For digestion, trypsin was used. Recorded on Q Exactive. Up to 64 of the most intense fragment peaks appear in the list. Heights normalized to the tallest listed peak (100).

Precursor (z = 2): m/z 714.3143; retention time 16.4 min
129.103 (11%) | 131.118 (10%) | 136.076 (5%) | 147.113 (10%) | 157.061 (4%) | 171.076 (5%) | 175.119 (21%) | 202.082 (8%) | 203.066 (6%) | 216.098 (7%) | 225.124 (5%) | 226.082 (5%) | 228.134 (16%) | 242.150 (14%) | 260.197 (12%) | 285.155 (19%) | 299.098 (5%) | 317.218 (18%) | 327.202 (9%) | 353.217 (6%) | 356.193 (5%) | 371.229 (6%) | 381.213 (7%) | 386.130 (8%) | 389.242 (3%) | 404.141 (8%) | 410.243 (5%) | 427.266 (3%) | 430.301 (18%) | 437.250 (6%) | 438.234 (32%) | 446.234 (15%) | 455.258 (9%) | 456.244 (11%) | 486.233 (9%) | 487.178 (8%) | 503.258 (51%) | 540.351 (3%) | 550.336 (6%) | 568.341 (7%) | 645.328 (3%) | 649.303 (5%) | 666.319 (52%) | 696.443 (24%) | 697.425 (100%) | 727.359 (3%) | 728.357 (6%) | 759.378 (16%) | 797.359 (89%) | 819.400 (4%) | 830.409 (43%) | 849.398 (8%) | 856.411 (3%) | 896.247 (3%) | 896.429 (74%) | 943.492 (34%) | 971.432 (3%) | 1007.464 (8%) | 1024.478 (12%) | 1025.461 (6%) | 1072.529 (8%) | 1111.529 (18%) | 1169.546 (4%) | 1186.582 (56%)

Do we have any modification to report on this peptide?
Negative.

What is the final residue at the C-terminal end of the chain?
Arginine, symbol R.

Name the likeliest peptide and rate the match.
  DSNSQVMYGPSSR (99%)

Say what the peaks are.
imm. Y (136.076), y(1) (175.119), b(2) (203.066), b(3)-H2O (299.098), b(4)-H2O (386.130), b(4) (404.141), y(4) (446.234), y(5)-NH3 (486.233), y(5) (503.258), y(6) (666.319), y(7) (797.359), y(8) (896.429), y(9)-NH3 (1007.464), y(9) (1024.478), y(10) (1111.529)

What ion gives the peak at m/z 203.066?
Identity of m/z 203.066: b(2) - the first 2 residues (DS), charge 1+.

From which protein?
sphingosine kinase (LOC411349, A0A7M7R728), residues 512 to 524.

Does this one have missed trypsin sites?
No missed sites.

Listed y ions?
y1, y4, y5, y6, y7, y8, y9 and y10.